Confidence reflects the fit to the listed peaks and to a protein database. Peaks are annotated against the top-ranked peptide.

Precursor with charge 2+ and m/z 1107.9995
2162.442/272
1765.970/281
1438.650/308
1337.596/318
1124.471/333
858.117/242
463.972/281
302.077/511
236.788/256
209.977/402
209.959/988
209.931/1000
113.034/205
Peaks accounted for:
mz,ion
1124.47,y9
1337.60,y12
1438.65,y13
Best hit: LLEEYETGGVTSEAC(cam)QC(cam)IR (about even, 60%)
Measured neutral mass: 2213.984 Da

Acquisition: Taxonomy: Arabidopsis thaliana. Conditions of this sample: strain: Columbia-0; genotype: wild type. The peptides result from digestion with trypsin. Peptides were fragmented with HCD and the spectra were recorded on Q Exactive HF.